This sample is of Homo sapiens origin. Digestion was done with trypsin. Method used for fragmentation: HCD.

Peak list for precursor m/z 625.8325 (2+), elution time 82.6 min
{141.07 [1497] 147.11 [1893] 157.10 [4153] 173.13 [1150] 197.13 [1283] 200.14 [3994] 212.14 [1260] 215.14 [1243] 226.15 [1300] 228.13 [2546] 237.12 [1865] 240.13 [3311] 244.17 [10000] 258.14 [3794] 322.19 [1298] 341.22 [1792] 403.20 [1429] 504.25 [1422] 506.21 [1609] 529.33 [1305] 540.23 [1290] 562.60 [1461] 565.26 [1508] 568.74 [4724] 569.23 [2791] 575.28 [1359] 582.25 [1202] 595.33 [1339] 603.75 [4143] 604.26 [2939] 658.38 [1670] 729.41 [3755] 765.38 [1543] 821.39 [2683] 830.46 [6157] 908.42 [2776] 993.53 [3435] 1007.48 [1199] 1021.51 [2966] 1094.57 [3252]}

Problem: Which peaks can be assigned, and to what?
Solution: 147.11 [y1]; 244.17 [y2]; 529.33 [y5]; 658.38 [y6]; 729.41 [y7]; 830.46 [y8]; 993.53 [y9]; 1094.57 [y10]; 157.10 [b1]; 258.14 [b2]; 226.15 [y2-H2O]; 240.13 [b2-H2O]; 403.20 [b3-H2O]; 504.25 [b4-H2O]; 575.28 [b5-H2O]; 197.13 [int(VP)]

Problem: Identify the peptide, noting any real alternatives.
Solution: [Carbamyl]-LTYTAEVSVPK
Estimated confidence: firm, 99%

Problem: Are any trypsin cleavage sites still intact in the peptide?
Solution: The peptide contains none.